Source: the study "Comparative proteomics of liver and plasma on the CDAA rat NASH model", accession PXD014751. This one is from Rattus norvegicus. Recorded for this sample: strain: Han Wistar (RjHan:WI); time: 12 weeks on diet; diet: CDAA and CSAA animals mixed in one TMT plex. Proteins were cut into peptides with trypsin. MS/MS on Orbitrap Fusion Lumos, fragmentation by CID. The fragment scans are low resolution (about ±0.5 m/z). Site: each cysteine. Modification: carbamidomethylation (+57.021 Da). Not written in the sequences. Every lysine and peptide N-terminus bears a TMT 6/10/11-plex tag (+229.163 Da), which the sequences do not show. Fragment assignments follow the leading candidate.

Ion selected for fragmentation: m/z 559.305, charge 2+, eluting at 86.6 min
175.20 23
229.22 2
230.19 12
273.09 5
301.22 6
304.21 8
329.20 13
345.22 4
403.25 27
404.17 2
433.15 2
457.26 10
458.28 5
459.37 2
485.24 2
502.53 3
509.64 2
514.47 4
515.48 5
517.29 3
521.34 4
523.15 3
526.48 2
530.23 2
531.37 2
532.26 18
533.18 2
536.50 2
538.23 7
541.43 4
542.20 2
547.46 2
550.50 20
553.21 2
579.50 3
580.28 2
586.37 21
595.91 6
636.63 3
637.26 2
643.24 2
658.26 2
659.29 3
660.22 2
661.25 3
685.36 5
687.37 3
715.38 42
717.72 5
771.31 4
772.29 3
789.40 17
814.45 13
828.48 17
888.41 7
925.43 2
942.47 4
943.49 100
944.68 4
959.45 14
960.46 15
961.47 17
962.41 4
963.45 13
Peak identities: 175.20 (y1), 273.09 (y2-NH3), 301.22 (a1), 329.20 (b1), 403.25 (y3), 404.17 (y3 isotope), 457.26 (b2), 532.26 (y4), 533.18 (y4 isotope), 550.50 (prec-H2O^2), 586.37 (b3), 661.25 (y5), 687.37 (a4), 715.38 (b4), 771.31 (y6-H2O), 789.40 (y6), 828.48 (b5), 925.43 (b6-H2O), 943.49 (b6), 944.68 (b6 isotope)
Peptide call: VQEEIDR
Posterior probability: 95%
Other candidates: VQEELDR (5%)
Elemental formula: C44[13C]4H81N12[15N]O17
Calculated monoisotopic mass: 1116.5978 Da
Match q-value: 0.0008
Order not fixed by the main ion series: none